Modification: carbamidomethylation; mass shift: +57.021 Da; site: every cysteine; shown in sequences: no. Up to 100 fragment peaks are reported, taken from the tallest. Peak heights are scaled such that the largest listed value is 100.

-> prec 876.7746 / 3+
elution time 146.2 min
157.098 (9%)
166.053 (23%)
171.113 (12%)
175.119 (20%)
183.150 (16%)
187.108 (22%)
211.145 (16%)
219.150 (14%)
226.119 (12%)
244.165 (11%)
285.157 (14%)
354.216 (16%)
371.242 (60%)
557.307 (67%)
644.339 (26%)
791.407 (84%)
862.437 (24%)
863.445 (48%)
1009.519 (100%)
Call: SVGSITSQLQDDAAFVFAFSGEPVR
Confidence: 90%
Calculated mass: 2627.2867 Da | Bond coverage: 8 of 24 | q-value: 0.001 | Source protein: ABC transporter (THAPSDRAFT_22016, B8BWG8) | Precursor neutral mass: 2627.302 Da | Residues the ladder does not order: S1-V2, G3-V16, G21-E22, P23-V24
Fragment assignments:
- int(VG), 157.098
- y(1), 175.119
- b(2), 187.108
- b(3)-H2O, 226.119
- y(3)-NH3, 354.216
- y(3), 371.242
- y(5), 557.307
- y(6), 644.339
- y(7), 791.407
- y(8), 862.437
- y(9), 1009.519

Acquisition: Sample conditions: organism: Thalassiosira pseudonana; strain: CCMP1335; material: whole cells; treatment: cobalt added (no zinc); time: log phase; medium: EDTA-buffered trace metal seawater medium. The proteins had been digested by trypsin. The mass spectrometer used for acquisition was Q Exactive.